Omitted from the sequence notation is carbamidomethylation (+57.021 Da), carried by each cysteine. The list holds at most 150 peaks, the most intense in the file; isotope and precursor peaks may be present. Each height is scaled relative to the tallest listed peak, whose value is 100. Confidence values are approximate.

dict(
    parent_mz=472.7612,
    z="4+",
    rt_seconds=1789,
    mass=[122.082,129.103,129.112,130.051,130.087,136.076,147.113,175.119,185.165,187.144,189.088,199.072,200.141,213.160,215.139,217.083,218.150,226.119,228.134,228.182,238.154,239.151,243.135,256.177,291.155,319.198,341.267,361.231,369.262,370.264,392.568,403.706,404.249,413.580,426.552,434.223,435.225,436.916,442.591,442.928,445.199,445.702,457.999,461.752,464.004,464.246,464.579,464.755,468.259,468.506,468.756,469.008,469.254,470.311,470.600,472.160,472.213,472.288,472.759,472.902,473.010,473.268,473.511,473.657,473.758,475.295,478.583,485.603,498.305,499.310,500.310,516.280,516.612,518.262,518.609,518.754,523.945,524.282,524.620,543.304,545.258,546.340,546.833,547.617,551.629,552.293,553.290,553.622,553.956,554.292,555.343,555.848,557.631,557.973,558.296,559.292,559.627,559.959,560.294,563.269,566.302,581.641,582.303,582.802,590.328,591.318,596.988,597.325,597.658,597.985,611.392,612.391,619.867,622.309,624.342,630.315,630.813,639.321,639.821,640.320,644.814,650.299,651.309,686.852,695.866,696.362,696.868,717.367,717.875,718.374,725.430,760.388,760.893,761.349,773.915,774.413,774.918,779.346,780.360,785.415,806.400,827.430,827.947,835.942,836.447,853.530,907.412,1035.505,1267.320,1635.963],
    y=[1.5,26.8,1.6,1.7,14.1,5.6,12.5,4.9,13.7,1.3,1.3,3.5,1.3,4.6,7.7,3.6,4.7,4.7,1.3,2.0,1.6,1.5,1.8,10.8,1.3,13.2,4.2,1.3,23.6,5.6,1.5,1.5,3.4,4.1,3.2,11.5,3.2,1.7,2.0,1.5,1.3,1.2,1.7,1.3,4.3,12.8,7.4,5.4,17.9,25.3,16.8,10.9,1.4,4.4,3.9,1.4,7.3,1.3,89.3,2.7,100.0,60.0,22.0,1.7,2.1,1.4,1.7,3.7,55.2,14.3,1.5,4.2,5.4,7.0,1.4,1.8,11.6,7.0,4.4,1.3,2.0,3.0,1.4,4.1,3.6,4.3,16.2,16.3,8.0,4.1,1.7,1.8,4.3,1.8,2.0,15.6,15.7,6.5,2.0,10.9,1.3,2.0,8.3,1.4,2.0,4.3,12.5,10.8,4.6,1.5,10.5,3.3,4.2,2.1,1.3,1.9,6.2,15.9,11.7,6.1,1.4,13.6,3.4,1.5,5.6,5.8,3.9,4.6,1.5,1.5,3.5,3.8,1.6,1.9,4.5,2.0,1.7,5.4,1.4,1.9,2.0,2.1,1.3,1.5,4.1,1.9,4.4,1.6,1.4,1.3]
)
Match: RVLELNKKQESEDTAK
How sure: confident
Chemical formula: C79H138N24O29 | Explained intensity: 68% | Bond coverage: 14 of 15 | Protein: Tyrosine-protein phosphatase non-receptor type 6 (PTPN6, P29350) | Location: 226-241 | Organism: Homo sapiens | Residues the ladder does not order: R1-V2
Ion assignments:
p++++ iso1	473.01
p++++	472.76
b4+	498.31
y1-H2O+	129.10
p-NH3++++	468.51
b3+	369.26
p-H2O++++	468.26
p-NH3++++ iso1	468.76
y11++	639.32
b4+ iso1	499.31
y1-NH3+	130.09
int VL-CO	185.17
y6+	650.30
y3+	319.20
y12+++	464.25
y1+	147.11
y11++ iso1	639.82
b13+++	523.95
y4+	434.22
p-NH3++++ iso2	469.01
y5+	563.27
b2+	256.18
b5+	611.39
y10++	582.30
int LE-CO	215.14
y12+++ iso1	464.58
b13+++ iso1	524.28
y11-NH3++	630.81
y11++ iso2	640.32
y12++ iso1	696.36
y12++	695.87
b3+ iso1	370.26
y7+	779.35
y2+	218.15
int VL	213.16
a4+	470.31
b13+++ iso2	524.62
y8+	907.41
b14+++	557.63
a3+	341.27
b10++	619.87
b10+++	413.58
y12++ iso2	696.87
y13++	760.39
b12+++	485.60
int ES	217.08
b6+	725.43
int ES-H2O	199.07
b5+ iso1	612.39
y11+++	426.55
y4+ iso1	435.23
b9-H2O++	546.34
b14-NH3++	827.43
a2+	228.18
b11+++	442.59
y5-H2O+	545.26
b13++	785.42
b7+	853.53
y11-H2O++	630.32
int LE	243.14
b9++ iso1	555.85
b9++	555.34
y13++ iso1	760.89
a1+	129.11
y9+	1035.51
y12-H2O++	686.85
b11+++ iso1	442.93
b2-NH3+	239.15
b14++	835.94
b4+ iso2	500.31
b9-NH3++	546.83
y10++ iso1	582.80
p-NH3++++ iso3	469.25
y2-H2O+	200.14
int ES-CO	189.09
y8-H2O++	445.20
int LN	228.13
y8-H2O++ iso1	445.70

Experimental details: In terms of species, the sample is from Homo sapiens. The fragments were produced by HCD.